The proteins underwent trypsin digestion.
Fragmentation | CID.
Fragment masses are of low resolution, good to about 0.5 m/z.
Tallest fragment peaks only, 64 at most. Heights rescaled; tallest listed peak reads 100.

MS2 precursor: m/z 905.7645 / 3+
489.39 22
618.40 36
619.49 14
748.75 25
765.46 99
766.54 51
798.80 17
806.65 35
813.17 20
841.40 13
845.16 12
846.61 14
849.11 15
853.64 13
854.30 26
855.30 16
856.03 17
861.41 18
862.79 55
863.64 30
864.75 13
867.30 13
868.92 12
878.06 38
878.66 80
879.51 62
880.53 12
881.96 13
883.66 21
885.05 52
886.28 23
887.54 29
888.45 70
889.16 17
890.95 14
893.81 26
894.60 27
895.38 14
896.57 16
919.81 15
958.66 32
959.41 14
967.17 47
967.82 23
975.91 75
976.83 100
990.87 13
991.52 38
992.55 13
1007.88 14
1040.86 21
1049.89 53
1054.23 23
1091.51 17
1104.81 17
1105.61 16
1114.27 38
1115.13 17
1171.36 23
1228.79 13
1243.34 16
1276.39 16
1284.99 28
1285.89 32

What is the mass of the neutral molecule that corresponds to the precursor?
Evaluating 3 × (m/z − 1.00728) gives 2714.272 Da.

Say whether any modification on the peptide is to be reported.
Yes, as follows: oxidation on M9 and oxidation on M13.

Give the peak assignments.
489.39 -> y4, 618.40 -> y5, 765.46 -> y6, 878.66 -> y7, 991.52 -> y8, 1104.81 -> y9, 813.17 -> y13++, 1091.51 -> b10, 806.65 -> b14++, 919.81 -> b16++, 975.91 -> b17++, 1049.89 -> b18++, 1114.27 -> b19++, 1171.36 -> b20++, 967.17 -> b17-H2O++, 1276.39 -> b22-H2O++, 748.75 -> y12++ or b13++, 862.79 -> y14++ or b15++, 1228.79 -> b21++ or y21-H2O++, 619.49 -> y5 M+1, 766.54 -> y6 M+1

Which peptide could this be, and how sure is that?
KISQSGEDM(+15.99)VEEM(+15.99)DLIIFENDLK
ID confidence: confident

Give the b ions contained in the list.
b10, b14, b16, b17, b18, b19 and b20.

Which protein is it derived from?
Uncharacterized protein (CGI_10006577, K1RC37), residues 482 to 504; number of other genes with the same peptide: 3.

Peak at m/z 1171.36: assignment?
m/z 1171.36 is labelled b20++, which refers to the first 20 residues (KISQSGEDMVEEMDLIIFEN), charge 2+.